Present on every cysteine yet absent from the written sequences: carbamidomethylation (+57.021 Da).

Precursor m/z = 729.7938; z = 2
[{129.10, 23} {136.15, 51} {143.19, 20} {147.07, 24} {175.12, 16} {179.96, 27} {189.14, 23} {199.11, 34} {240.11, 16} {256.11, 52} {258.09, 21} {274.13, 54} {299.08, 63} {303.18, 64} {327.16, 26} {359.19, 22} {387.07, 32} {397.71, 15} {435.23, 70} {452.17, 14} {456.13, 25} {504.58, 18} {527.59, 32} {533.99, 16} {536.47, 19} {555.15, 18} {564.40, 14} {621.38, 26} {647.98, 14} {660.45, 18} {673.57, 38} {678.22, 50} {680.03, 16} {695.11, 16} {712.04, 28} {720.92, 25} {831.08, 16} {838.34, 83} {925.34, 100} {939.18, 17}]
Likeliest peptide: DTGLM[Oxidation]SCGWCQK, probability 99%
Calculated mass: 1457.5738 Da
Precursor mass error: -0.5 ppm
Share of listed intensity explained: 51%
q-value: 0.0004
Residues whose order the peaks leave open: D1-G3, C10-Q11
What each peak is: 147.07 [y1] | 435.23 [y3] | 621.38 [y4] | 678.22 [y5] | 838.34 [y6] | 925.34 [y7] | 274.13 [b3] | 387.07 [b4] | 129.10 [y1-H2O] | 258.09 [y2-NH3] | 199.11 [b2-H2O] | 256.11 [b3-H2O] | 189.14 [a2] | 359.19 [a4] | 720.92 [p-H2O²⁺]

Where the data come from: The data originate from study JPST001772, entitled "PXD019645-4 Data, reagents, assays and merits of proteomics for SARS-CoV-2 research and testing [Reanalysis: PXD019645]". Proteins were cut into peptides with trypsin. MS used: Orbitrap Fusion Lumos. Fragment tolerance: 0.5 m/z.